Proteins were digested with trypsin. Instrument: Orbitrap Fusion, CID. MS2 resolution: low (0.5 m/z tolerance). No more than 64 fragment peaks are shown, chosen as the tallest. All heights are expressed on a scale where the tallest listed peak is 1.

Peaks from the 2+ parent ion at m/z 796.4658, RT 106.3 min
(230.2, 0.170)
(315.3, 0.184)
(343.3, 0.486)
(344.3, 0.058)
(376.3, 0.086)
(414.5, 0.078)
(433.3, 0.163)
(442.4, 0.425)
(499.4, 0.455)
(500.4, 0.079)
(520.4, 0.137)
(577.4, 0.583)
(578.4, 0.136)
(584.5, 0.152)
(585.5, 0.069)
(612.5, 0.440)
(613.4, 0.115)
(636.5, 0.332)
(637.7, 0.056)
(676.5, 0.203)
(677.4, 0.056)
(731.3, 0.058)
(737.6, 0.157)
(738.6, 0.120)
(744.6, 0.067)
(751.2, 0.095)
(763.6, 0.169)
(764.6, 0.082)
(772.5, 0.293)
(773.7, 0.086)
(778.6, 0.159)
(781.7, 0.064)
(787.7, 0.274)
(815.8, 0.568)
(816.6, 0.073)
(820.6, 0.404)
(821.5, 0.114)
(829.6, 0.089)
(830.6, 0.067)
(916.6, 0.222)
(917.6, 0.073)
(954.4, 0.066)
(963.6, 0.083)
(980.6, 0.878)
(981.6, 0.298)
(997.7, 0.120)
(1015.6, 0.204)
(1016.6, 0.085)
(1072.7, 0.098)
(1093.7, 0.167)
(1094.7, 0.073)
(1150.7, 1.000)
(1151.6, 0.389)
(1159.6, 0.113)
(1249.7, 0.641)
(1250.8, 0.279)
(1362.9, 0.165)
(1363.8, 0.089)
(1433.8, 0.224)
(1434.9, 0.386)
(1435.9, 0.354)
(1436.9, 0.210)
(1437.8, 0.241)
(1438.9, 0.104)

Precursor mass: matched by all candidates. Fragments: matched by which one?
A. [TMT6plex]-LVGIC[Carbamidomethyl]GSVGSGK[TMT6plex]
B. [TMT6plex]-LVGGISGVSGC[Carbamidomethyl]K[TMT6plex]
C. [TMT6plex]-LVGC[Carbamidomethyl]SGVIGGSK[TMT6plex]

The peptide is [TMT6plex]-LVGIC[Carbamidomethyl]GSVGSGK[TMT6plex] (A). Matching b and y ions: 21 for A, 7 for B and 11 for C.

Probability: 99%
Annotation:
m/z 1150.7: y10
m/z 980.6: y8
m/z 1249.7: y11
m/z 577.4: y4
m/z 343.3: b1
m/z 499.4: b3
m/z 612.5: b4
m/z 442.4: b2
m/z 820.6: y7
m/z 1151.6: y10 iso1
m/z 981.6: y8 iso1
m/z 772.5: b5
m/z 1250.8: y11 iso1
m/z 787.7: precursor-H2O^2
m/z 916.6: b7
m/z 1015.6: b8
m/z 676.5: y5
m/z 315.3: a1
m/z 763.6: y6
m/z 1093.7: y9
m/z 433.3: y2
m/z 584.5: a4
m/z 520.4: y3
m/z 578.4: y4 iso1
m/z 997.7: b8-H2O
m/z 613.4: b4 iso1
m/z 821.5: y7 iso1
m/z 1159.6: b10
m/z 1072.7: b9
m/z 829.6: b6
m/z 376.3: y1
m/z 773.7: b5 iso1
m/z 1016.6: b8 iso1
m/z 963.6: y8-NH3
m/z 764.6: y6 iso1
m/z 500.4: b3 iso1
m/z 414.5: a2
m/z 917.6: b7 iso1
m/z 1094.7: y9 iso1
m/z 744.6: a5
m/z 677.4: y5 iso1